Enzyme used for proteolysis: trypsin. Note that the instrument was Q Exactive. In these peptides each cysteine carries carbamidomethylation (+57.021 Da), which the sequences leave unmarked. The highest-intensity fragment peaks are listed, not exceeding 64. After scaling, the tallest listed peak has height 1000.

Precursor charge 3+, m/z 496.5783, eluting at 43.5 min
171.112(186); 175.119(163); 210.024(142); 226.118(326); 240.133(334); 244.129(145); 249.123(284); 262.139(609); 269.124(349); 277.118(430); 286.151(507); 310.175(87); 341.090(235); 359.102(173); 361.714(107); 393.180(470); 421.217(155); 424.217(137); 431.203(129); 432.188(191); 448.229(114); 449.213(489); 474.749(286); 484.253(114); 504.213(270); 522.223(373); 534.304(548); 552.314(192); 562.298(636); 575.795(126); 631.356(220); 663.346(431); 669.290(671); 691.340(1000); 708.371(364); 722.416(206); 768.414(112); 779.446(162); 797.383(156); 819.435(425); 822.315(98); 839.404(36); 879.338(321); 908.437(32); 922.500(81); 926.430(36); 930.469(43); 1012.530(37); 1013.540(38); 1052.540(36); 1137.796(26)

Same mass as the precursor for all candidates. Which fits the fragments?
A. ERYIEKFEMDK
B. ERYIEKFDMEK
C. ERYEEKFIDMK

Best fit: A

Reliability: almost certain
Peak annotations:
* 691.340 = b5
* 669.290 = y5
* 562.298 = b4
* 262.139 = y2
* 534.304 = a4
* 286.151 = b2
* 449.213 = b3
* 393.180 = y3
* 663.346 = a5
* 277.118 = FE internal
* 819.435 = b6
* 522.223 = y4
* 269.124 = b2-NH3
* 474.749 = b7-H2O++
* 249.123 = FE-CO internal
* 504.213 = y4-H2O
* 432.188 = b3-NH3
* 797.383 = y6
* 421.217 = a3
* 244.129 = y2-H2O
* 431.203 = b3-H2O
* 926.430 = y7